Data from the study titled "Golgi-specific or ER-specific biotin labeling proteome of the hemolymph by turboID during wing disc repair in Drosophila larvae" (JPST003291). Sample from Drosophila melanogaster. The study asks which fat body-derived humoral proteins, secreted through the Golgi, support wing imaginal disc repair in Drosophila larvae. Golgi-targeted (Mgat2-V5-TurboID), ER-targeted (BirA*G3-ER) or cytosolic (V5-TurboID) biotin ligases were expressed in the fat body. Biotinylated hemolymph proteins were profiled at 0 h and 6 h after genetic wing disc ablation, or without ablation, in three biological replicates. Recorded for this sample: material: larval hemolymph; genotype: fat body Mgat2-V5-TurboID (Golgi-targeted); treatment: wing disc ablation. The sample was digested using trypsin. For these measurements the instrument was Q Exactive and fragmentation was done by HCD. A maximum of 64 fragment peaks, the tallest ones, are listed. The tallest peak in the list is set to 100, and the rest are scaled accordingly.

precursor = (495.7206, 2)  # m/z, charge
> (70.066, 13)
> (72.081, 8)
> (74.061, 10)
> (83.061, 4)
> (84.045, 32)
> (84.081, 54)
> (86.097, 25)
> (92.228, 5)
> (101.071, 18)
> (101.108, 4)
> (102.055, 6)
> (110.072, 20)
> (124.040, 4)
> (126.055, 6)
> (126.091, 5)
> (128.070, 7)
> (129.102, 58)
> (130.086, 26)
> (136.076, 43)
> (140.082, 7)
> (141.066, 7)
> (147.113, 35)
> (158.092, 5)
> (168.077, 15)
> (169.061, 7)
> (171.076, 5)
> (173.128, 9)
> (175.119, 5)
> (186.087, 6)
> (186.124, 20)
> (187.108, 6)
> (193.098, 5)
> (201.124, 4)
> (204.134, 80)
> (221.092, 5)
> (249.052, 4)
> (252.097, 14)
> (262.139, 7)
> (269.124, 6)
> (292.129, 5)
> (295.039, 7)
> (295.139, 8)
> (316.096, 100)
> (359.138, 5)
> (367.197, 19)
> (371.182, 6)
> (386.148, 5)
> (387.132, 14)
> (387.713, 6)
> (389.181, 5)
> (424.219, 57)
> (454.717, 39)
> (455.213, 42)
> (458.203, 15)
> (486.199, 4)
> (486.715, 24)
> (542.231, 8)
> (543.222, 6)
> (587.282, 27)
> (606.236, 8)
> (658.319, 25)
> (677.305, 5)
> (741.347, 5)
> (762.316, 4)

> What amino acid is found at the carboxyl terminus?
Lysine, K.

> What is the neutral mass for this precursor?
By the relation M = (m/z − 1.00728) × 2, M is 989.427 Da.

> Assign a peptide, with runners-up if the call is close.
QGM[Oxidation]AYGYGK (0.99)

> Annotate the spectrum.
Imm-Q-NH3 (84.045), Imm-K-NH3 (84.081), a1 (101.071), Imm-K (101.108), y1-H2O (129.102), y1-NH3 (130.086), Imm-Y (136.076), y1 (147.113), a2 (158.092), b2-H2O (168.077), b2-NH3 (169.061), b2 (186.087), y2-H2O (186.124), y2-NH3 (187.108), YG-CO internal (193.098), y2 (204.134), YG internal (221.092), b3-CH4SO (269.124), AYG internal (292.129), b3-NH3 (316.096), y3 (367.197), b4-H2O (386.148), b4-NH3 (387.132), y4 (424.219), precursor-H2O++ (486.715), y5 (587.282), b6-H2O (606.236), y6 (658.319)

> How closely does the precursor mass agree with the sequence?
Calculation gives m/z 495.7211, hence an error of -1.0 ppm.